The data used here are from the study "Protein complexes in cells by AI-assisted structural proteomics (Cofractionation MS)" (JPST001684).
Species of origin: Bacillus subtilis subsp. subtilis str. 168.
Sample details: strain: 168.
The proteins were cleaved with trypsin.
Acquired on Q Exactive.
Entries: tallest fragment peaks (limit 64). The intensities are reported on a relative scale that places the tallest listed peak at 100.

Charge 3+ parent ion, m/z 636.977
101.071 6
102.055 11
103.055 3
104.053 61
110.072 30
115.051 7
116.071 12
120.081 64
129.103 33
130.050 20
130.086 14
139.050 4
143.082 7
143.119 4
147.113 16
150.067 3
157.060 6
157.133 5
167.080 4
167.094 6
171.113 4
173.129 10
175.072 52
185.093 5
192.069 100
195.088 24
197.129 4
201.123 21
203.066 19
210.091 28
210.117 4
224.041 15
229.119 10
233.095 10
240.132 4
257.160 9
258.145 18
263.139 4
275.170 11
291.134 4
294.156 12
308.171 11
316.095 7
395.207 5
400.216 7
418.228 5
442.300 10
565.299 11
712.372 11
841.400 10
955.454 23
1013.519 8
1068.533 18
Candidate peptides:
#1 DSMTVGHIINEFFE(me)QK [0.90]
Theoretical neutral mass: 1907.9087 Da; Backbone bonds with an ion: 9 of 15
Assigned peaks: imm Q (101.071), imm E (102.055), imm M (104.053), imm H (110.072), imm F (120.081), y1-H2O (129.103), y1-NH3 (130.086), y1 (147.113), int(GH-CO) (167.094), int(TV-CO) (173.129), a2 (175.072), int(GH) (195.088), int(TV) (201.123), b2 (203.066), int(MT) (233.095), y2-H2O (257.160), y2-NH3 (258.145), int(FE(me)-CO) (263.139), y2 (275.170), int(FE(me)) (291.134), int(VGH) (294.156), int(GHI) (308.171), b3-H2O (316.095), int(TVGH) (395.207), y3-H2O (400.216), y3 (418.228), y4 (565.299), y5 (712.372), b8 (841.400), y7 (955.454), b10 (1068.533)